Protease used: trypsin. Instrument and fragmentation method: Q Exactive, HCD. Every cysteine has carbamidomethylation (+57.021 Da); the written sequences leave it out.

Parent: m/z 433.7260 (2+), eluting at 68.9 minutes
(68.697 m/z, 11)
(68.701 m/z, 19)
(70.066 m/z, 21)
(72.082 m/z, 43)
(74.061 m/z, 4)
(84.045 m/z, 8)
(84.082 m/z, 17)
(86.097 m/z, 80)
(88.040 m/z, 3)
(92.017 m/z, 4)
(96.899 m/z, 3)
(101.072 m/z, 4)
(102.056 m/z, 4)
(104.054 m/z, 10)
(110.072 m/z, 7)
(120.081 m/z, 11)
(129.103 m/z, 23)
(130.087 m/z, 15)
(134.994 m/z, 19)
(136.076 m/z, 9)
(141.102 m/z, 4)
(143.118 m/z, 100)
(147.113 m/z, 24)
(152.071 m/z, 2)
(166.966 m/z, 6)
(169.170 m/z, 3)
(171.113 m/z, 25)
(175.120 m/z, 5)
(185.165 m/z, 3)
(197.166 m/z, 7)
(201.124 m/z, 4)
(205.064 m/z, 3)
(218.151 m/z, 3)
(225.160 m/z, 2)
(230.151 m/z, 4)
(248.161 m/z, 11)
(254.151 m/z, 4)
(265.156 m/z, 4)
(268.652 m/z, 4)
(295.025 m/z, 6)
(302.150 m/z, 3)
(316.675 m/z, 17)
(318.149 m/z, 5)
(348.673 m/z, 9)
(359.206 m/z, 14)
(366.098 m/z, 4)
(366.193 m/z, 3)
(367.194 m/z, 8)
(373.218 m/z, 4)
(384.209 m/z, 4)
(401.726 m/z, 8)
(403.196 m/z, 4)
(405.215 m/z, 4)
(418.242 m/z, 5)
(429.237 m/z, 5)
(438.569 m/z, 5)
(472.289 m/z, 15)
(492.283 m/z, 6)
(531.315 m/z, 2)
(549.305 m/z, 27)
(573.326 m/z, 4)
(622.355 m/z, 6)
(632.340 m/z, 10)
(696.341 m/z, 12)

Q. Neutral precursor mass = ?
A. M = (m/z − 1.00728) × 2 = 865.437 Da.

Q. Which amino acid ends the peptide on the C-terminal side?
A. Lysine, written K.

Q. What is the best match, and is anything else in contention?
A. GLM(ox)GPFTK (0.99)

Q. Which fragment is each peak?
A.
ion	m/z
Imm-P	70.066
Imm-T	74.061
Imm-K-NH3	84.082
Imm-L/I	86.097
Imm-M	104.054
Imm-F	120.081
y_1-H2O	129.103
y_1-NH3	130.087
a_2	143.118
y_1	147.113
b_2	171.113
int M(ox)G	205.064
y_2-H2O	230.151
y_2	248.161
b_3-CH4SO	254.151
int GPF	302.150
y_6-CH4SO^2	316.675
b_3	318.149
y_6^2	348.673
y_7-CH4SO^2	373.218
parent-CH4SO^2	401.726
int GPFT	403.196
y_7^2	405.215
y_4	492.283
y_5	549.305
y_6-CH4SO	632.340
y_6	696.341